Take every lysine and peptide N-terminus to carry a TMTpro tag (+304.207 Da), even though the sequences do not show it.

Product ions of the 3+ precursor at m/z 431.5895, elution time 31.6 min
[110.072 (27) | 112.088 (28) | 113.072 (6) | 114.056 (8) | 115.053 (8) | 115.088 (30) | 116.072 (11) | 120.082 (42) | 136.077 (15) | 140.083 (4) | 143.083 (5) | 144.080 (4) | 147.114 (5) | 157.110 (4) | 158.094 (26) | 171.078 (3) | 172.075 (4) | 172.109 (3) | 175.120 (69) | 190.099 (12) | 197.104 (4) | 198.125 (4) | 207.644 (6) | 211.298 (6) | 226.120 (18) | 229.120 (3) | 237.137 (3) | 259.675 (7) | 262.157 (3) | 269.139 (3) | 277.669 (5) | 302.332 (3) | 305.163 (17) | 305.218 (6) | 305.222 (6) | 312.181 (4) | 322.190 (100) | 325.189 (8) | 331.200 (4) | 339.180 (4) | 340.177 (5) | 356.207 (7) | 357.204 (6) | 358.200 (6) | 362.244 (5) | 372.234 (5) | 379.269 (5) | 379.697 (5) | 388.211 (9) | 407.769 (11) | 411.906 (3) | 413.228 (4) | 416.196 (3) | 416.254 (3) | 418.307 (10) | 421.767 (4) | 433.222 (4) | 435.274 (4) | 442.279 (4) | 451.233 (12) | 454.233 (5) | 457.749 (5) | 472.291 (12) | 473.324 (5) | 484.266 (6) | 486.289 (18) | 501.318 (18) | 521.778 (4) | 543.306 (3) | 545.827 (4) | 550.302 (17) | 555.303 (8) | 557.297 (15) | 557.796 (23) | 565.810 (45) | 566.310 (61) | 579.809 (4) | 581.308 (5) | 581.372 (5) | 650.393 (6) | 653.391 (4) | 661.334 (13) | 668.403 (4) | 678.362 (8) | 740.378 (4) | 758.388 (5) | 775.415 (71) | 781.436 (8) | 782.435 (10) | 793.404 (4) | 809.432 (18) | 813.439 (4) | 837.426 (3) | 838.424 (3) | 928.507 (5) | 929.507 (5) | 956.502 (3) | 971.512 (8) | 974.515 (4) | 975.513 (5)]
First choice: GRPQVEFR (99%)
Intensity explained: 48%
Cleavages seen: 6 of 7
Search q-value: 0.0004
Observed mass: 1291.747 Da
Order taken from the database: G1-R2
Peak assignments: y2 (322.19), y6 (775.42), y1 (175.12), immonium F (120.08), immonium R-17 (112.09), y1-17 (158.09), b6^2+ (486.29), b2-17 (501.32), y3^2+ (226.12), y2-17 (305.16), y4 (550.30), y5-17 (661.33), y3 (451.23), y6^2+ (388.21), y5 (678.36), internal PQV (325.19), b2^2+ (259.68), intact tag (305.22), y6-17^2+ (379.70), internal PQVE (454.23), y6-17 (758.39), y7-17^2+ (457.75), b4^2+ (372.23), y3-18 (433.22), b5^2+ (421.77), y1-18 (157.11), internal VE (229.12)

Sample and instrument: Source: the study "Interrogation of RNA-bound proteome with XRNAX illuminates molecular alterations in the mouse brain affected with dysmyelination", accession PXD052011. The sample was taken from Mus musculus. Sample details: material: whole brain. Digestion was done with trypsin. Instrument used: Q Exactive HF-X. Fragmentation used: HCD.